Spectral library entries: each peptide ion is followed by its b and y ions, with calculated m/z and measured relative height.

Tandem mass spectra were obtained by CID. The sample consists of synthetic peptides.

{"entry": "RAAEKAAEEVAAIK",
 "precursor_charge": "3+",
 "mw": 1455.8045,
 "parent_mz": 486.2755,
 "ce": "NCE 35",
 "mz_values": [147.113, 150.095, 166.121, 214.616, 228.146, 251.173, 260.197, 278.664, 299.183, 314.182, 315.695, 331.234, 349.701, 380.216, 402.271, 414.222, 415.735, 428.225, 451.253, 478.743, 501.340, 515.301, 556.320, 563.796, 579.822, 599.315, 615.340, 627.357, 630.382, 650.859, 655.857, 698.394, 759.425, 827.437, 830.462, 901.499, 956.480, 1029.594, 1055.548, 1126.585, 1158.636, 1197.622, 1229.674, 1300.711],
 "intensity_values": [15.9, 0.1, 0.3, 0.4, 5.5, 0.5, 15.9, 6.5, 19.1, 68.6, 0.3, 16.2, 38.9, 2.3, 28.3, 14.8, 3.5, 68.3, 3.7, 2.1, 43.3, 15.6, 100.0, 35.9, 1.1, 74.5, 4.2, 29.5, 79.2, 6.5, 21.0, 17.8, 81.8, 7.9, 68.8, 24.7, 4.0, 0.6, 2.2, 0.8, 0.1, 2.4, 0.1, 0.1],
 "assignment": ["y1", "b3 2+", "y3 2+", "b4 2+", "b2", "y5 2+", "y2", "b5 2+", "b3", "b6 2+", "y6 2+", "y3", "b7 2+", "y7 2+", "y4", "b8 2+", "y8 2+", "b4", "y9 2+", "b9 2+", "y5", "y10 2+", "b5", "b11 2+", "y11 2+", "b12 2+", "y12 2+", "b6", "y6", "y13 2+", "b13 2+", "b7", "y7", "b8", "y8", "y9", "b9", "y10", "b10", "b11", "y11", "b12", "y12", "y13"]}

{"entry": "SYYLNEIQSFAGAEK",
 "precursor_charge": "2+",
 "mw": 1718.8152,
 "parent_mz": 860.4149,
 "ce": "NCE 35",
 "mz_values": [251.103, 276.155, 347.193, 355.179, 404.214, 414.166, 475.251, 475.751, 527.250, 540.272, 597.293, 622.320, 641.293, 653.836, 709.352, 735.367, 770.336, 816.899, 837.410, 883.420, 950.494, 1011.478, 1079.537, 1098.510, 1193.580, 1245.579, 1306.664, 1316.616, 1373.637, 1444.674, 1469.727, 1573.717],
 "intensity_values": [2.1, 3.9, 4.2, 0.2, 33.1, 25.2, 53.1, 53.1, 11.5, 0.2, 3.5, 53.4, 6.8, 6.6, 94.2, 76.0, 29.4, 2.4, 100.0, 18.8, 81.0, 23.8, 43.6, 28.4, 89.7, 35.3, 32.2, 29.2, 5.3, 12.4, 7.7, 15.1],
 "assignment": ["b2", "y2", "y3", "y7 2+", "y4", "b3", "y5", "y9 2+", "b4", "y10 2+", "y11 2+", "y6", "b5", "y12 2+", "y7", "y13 2+", "b6", "y14 2+", "y8", "b7", "y9", "b8", "y10", "b9", "y11", "b10", "y12", "b11", "b12", "b13", "y13", "b14"]}

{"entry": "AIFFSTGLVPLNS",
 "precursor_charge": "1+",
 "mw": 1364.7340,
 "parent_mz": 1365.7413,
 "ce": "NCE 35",
 "mz_values": [430.230, 479.265, 529.298, 566.297, 642.382, 667.345, 699.404, 724.366, 800.451, 837.451, 887.483, 936.519, 1033.572, 1034.552, 1146.656, 1181.620, 1260.699, 1294.704],
 "intensity_values": [2.4, 0.9, 2.7, 0.4, 1.8, 0.6, 1.0, 3.3, 1.4, 15.9, 1.3, 100.0, 1.1, 1.2, 5.1, 2.1, 7.9, 0.1],
 "assignment": ["y4", "b4", "y5", "b5", "y6", "b6", "y7", "b7", "y8", "b8", "y9", "b9", "b10", "y10", "b11", "y11", "b12", "y12"]}

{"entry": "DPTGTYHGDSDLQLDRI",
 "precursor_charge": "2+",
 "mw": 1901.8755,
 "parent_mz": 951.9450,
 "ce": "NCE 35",
 "mz_values": [288.203, 314.135, 371.156, 403.230, 472.204, 480.261, 516.207, 516.314, 566.286, 634.815, 635.267, 644.373, 694.292, 716.347, 757.457, 766.871, 772.326, 795.381, 808.347, 829.348, 845.905, 872.484, 886.398, 894.432, 944.374, 959.516, 1031.406, 1074.543, 1131.564, 1146.433, 1259.517, 1268.623, 1387.576, 1431.686, 1500.660, 1532.734, 1589.755, 1615.687, 1690.803],
 "intensity_values": [1.1, 0.1, 0.1, 0.9, 0.5, 0.1, 1.5, 1.5, 0.1, 3.9, 3.9, 1.8, 0.2, 1.6, 9.5, 1.2, 3.7, 8.4, 0.4, 5.7, 12.1, 2.0, 4.4, 100.0, 0.5, 4.5, 2.1, 1.7, 13.3, 5.1, 1.1, 8.5, 0.9, 2.1, 1.6, 0.1, 0.7, 2.0, 0.3],
 "assignment": ["y2", "b3", "b4", "y3", "b5", "y8 2+", "b10 2+", "y4", "y10 2+", "y11 2+", "b6", "y5", "b13 2+", "y12 2+", "y6", "y13 2+", "b7", "y14 2+", "b15 2+", "b8", "y15 2+", "y7", "b16 2+", "y16 2+", "b9", "y8", "b10", "y9", "y10", "b11", "b12", "y11", "b13", "y12", "b14", "y13", "y14", "b15", "y15"]}

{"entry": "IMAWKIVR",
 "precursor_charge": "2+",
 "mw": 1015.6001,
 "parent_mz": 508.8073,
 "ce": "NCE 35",
 "mz_values": [175.119, 245.132, 258.187, 274.187, 316.169, 351.227, 372.217, 387.271, 421.751, 452.265, 502.248, 515.366, 630.343, 701.446, 743.427, 772.483, 842.496, 903.523],
 "intensity_values": [6.3, 20.9, 6.0, 6.5, 11.4, 6.2, 0.4, 100.0, 0.5, 73.7, 2.1, 36.1, 2.2, 38.8, 4.2, 93.6, 5.7, 7.8],
 "assignment": ["y1", "b2", "y4 2+", "y2", "b3", "y5 2+", "b6 2+", "y3", "b7 2+", "y7 2+", "b4", "y4", "b5", "y5", "b6", "y6", "b7", "y7"]}

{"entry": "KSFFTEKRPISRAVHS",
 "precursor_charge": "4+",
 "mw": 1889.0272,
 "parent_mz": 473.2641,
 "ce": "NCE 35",
 "mz_values": [182.105, 190.443, 207.111, 216.134, 243.109, 257.149, 285.161, 289.500, 290.157, 341.533, 342.177, 342.191, 363.203, 374.542, 384.232, 412.236, 413.214, 427.246, 433.746, 434.732, 493.281, 510.271, 511.796, 512.782, 516.960, 558.974, 561.309, 569.315, 575.844, 587.985, 595.669, 611.319, 617.851, 640.365, 656.347, 661.367, 690.889, 739.417, 740.361, 764.423, 769.432, 824.470, 837.957, 866.484, 868.456],
 "intensity_values": [0.1, 0.1, 2.2, 0.3, 0.4, 0.1, 0.2, 0.1, 0.1, 0.5, 0.3, 0.3, 0.9, 0.3, 30.0, 0.9, 0.3, 0.8, 1.0, 1.1, 0.7, 9.4, 1.2, 0.6, 0.9, 7.7, 1.3, 1.7, 2.7, 100.0, 23.5, 0.9, 1.0, 2.0, 1.0, 0.3, 6.0, 0.1, 3.1, 8.3, 0.1, 0.2, 0.2, 0.5, 0.1],
 "assignment": ["b3 2+", "y5 3+", "y4 2+", "b2", "y2", "y7 3+", "y5 2+", "y8 3+", "b7 3+", "y9 3+", "y3", "b8 3+", "b3", "b9 3+", "y10 3+", "b10 3+", "y4", "y11 3+", "y8 2+", "b7 2+", "b12 3+", "b4", "y9 2+", "b8 2+", "b13 3+", "y14 3+", "b9 2+", "y5", "y10 2+", "y15 3+", "b15 3+", "b5", "b10 2+", "y11 2+", "y6", "b11 2+", "y12 2+", "b12 2+", "b6", "y13 2+", "y7", "b14 2+", "y14 2+", "y8", "b7"]}

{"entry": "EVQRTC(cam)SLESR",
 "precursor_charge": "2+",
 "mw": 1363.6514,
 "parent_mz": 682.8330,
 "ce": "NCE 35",
 "mz_values": [229.118, 262.151, 296.158, 357.177, 376.174, 391.194, 431.198, 504.278, 504.748, 513.278, 552.261, 568.777, 591.310, 595.777, 614.326, 618.312, 751.340, 774.356, 852.388, 861.388, 974.472, 1008.489, 1103.515, 1136.548, 1190.547, 1235.616],
 "intensity_values": [1.7, 69.0, 1.5, 1.2, 0.4, 11.7, 12.7, 8.9, 8.9, 12.3, 6.2, 17.5, 17.1, 13.0, 10.4, 100.0, 22.9, 6.6, 28.4, 6.3, 20.1, 2.4, 97.9, 0.7, 17.1, 4.1],
 "assignment": ["b2", "y2", "y5 2+", "b3", "y6 2+", "y3", "b7 2+", "y4", "y8 2+", "b4", "b9 2+", "y9 2+", "y5", "b10 2+", "b5", "y10 2+", "y6", "b6", "y7", "b7", "b8", "y8", "b9", "y9", "b10", "y10"]}

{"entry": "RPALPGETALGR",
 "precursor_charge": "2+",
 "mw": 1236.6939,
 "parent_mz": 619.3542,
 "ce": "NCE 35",
 "mz_values": [175.119, 232.140, 254.161, 323.680, 325.198, 345.224, 352.190, 361.203, 400.717, 411.727, 416.262, 438.282, 447.246, 457.259, 503.788, 517.309, 532.298, 535.335, 541.304, 592.357, 646.352, 703.373, 721.399, 800.426, 822.447, 893.484, 913.510, 984.547, 1006.568, 1063.589, 1081.600],
 "intensity_values": [1.7, 2.4, 6.3, 0.1, 3.6, 3.1, 0.6, 1.0, 4.8, 7.0, 5.0, 29.0, 4.5, 4.2, 2.3, 58.3, 2.4, 1.4, 24.0, 8.2, 2.3, 9.6, 46.6, 62.3, 8.5, 24.5, 13.6, 18.8, 18.9, 25.9, 100.0],
 "assignment": ["y1", "y2", "b2", "y6 2+", "b3", "y3", "y7 2+", "b7 2+", "y8 2+", "b8 2+", "y4", "b4", "b9 2+", "y9 2+", "b10 2+", "y5", "b11 2+", "b5", "y11 2+", "b6", "y6", "y7", "b7", "y8", "b8", "b9", "y9", "y10", "b10", "b11", "y11"]}

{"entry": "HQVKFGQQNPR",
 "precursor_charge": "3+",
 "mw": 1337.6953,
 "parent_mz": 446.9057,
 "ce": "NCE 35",
 "mz_values": [175.119, 183.100, 247.148, 257.640, 266.125, 272.172, 320.682, 321.670, 349.193, 350.180, 365.193, 386.215, 413.222, 423.714, 477.251, 487.762, 493.288, 514.273, 534.273, 537.296, 582.799, 601.325, 640.357, 642.332, 697.378, 699.353, 825.437, 846.422, 974.517],
 "intensity_values": [43.2, 4.7, 1.1, 2.0, 23.7, 25.7, 11.8, 6.4, 8.3, 2.9, 14.9, 24.2, 13.6, 20.8, 3.7, 30.6, 22.0, 35.5, 7.7, 100.0, 6.9, 95.3, 5.1, 6.8, 2.8, 23.9, 0.6, 22.9, 2.7],
 "assignment": ["y1", "b3 2+", "b4 2+", "y4 2+", "b2", "y2", "b5 2+", "y5 2+", "b6 2+", "y6 2+", "b3", "y3", "b7 2+", "y7 2+", "b8 2+", "y8 2+", "b4", "y4", "b9 2+", "y9 2+", "b10 2+", "y10 2+", "b5", "y5", "b6", "y6", "b7", "y7", "y8"]}

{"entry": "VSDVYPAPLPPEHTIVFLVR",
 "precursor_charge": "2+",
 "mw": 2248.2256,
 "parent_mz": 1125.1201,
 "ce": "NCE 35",
 "mz_values": [387.271, 401.203, 534.340, 564.266, 633.408, 654.377, 661.319, 710.919, 732.356, 746.492, 752.378, 759.446, 794.964, 808.920, 829.409, 843.490, 847.540, 858.454, 925.022, 942.493, 974.556, 984.599, 1032.070, 1039.546, 1075.586, 1113.641, 1136.599, 1210.694, 1265.641, 1307.747, 1402.700, 1420.831, 1503.748, 1517.884, 1588.921, 1616.832, 1685.974, 1715.900, 1849.037, 1862.969, 1976.053],
 "intensity_values": [1.1, 1.7, 2.9, 3.2, 5.5, 28.3, 1.2, 0.9, 2.9, 3.8, 0.8, 12.9, 1.2, 1.0, 2.3, 48.5, 5.1, 1.0, 16.4, 13.1, 13.2, 8.4, 7.8, 3.2, 3.7, 4.1, 0.4, 6.5, 1.9, 100.0, 2.2, 4.5, 1.3, 48.1, 6.5, 2.6, 46.6, 2.0, 2.6, 1.7, 1.5],
 "assignment": ["y3", "b4", "y4", "b5", "y5", "y11 2+", "b6", "y12 2+", "b7", "y6", "b14 2+", "y13 2+", "y14 2+", "b15 2+", "b8", "y15 2+", "y7", "b16 2+", "y16 2+", "b9", "y17 2+", "y8", "y18 2+", "b10", "y19 2+", "y9", "b11", "y10", "b12", "y11", "b13", "y12", "b14", "y13", "y14", "b15", "y15", "b16", "y16", "b17", "b18"]}

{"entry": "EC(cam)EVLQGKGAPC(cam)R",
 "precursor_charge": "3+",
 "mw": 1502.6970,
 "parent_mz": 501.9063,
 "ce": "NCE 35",
 "mz_values": [168.078, 175.119, 216.605, 252.123, 280.634, 290.081, 335.150, 344.682, 373.192, 419.123, 432.202, 437.222, 493.764, 518.192, 543.298, 560.261, 585.285, 607.819, 631.276, 687.834, 688.356, 745.377, 759.334, 816.356, 873.436, 944.451, 1001.472, 1072.509, 1085.588],
 "intensity_values": [0.1, 0.3, 3.9, 0.4, 0.7, 1.7, 1.0, 1.2, 28.3, 0.9, 27.1, 54.2, 100.0, 1.8, 38.7, 8.9, 1.0, 39.0, 1.3, 1.0, 0.8, 0.1, 0.3, 0.1, 0.1, 0.1, 0.1, 0.1, 0.1],
 "assignment": ["y2 2+", "y1", "y3 2+", "y4 2+", "y5 2+", "b2", "y2", "y6 2+", "y7 2+", "b3", "y3", "y8 2+", "y9 2+", "b4", "y10 2+", "y5", "b11 2+", "y11 2+", "b5", "y12 2+", "y6", "y7", "b6", "b7", "y8", "b8", "b9", "b10", "y10"]}

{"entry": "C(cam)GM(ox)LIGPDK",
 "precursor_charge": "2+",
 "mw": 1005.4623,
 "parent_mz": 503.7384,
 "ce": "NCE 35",
 "mz_values": [147.113, 218.059, 262.140, 265.153, 359.193, 365.095, 395.212, 416.214, 478.179, 529.298, 591.263, 642.382, 648.284, 745.337, 789.417, 846.439, 860.364],
 "intensity_values": [1.8, 3.8, 3.6, 0.1, 10.0, 12.9, 4.4, 100.0, 21.3, 22.6, 37.4, 19.4, 5.4, 3.4, 10.0, 3.1, 8.4],
 "assignment": ["y1", "b2", "y2", "y5 2+", "y3", "b3", "y7 2+", "y4", "b4", "y5", "b5", "y6", "b6", "b7", "y7", "y8", "b8"]}